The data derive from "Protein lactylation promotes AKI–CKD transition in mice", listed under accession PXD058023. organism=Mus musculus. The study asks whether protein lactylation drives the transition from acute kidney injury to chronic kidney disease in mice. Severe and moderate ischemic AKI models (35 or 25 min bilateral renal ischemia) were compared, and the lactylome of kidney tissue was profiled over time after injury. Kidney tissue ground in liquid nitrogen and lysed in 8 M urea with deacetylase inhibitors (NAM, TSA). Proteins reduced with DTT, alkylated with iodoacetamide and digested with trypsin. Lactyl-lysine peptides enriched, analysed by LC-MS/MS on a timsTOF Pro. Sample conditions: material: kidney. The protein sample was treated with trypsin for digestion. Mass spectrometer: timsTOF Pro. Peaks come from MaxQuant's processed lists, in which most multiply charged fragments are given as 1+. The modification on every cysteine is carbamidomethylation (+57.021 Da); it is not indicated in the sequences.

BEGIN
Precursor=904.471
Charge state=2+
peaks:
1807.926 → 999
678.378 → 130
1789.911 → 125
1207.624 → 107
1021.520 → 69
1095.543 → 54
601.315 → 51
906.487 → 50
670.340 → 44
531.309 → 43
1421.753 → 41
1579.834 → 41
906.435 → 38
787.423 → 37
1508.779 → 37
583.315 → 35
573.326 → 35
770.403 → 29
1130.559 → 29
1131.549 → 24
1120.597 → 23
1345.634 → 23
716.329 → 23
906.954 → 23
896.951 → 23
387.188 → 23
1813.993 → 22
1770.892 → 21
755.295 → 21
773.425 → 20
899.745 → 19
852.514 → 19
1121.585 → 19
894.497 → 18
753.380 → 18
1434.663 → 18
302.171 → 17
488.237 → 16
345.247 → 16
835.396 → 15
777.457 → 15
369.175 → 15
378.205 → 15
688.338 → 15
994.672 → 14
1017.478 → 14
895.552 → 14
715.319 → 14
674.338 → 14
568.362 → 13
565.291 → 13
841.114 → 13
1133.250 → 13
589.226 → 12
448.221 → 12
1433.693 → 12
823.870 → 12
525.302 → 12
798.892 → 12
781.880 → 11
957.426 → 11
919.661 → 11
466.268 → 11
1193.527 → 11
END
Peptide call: IDASK[+86.0368]SVDEVFGEVVK (fairly high)
Formula: C80H130N18O29
Calculated mass: 1806.9251 Da
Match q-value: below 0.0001
Source protein: UMP-CMP kinase (Cmpk1, Q9DBP5)
Residues: 175-190
Species: Mus musculus
Measured neutral mass: 1806.927 Da
Residues whose order the peaks leave open: I1-D2, G12-E13, V15-K16
Explained peaks: 345.247 is y3 | 369.175 is b4-H2O | 387.188 is b4 | 488.237 is int DASK[+86.0368] | 531.309 is y5 | 573.326 is a5 | 583.315 is b5-H2O | 601.315 is b5 | 670.340 is b6-H2O | 678.378 is y6 | 688.338 is b6 | 770.403 is b7-NH3 | 777.457 is y7 | 781.880 is b14 2+ | 787.423 is b7 | 906.487 is y8 | 1021.520 is y9 | 1120.597 is y10 | 1130.559 is b10 | 1207.624 is y11 | 1421.753 is y12 | 1508.779 is y13 | 1579.834 is y14 | 1807.926 is p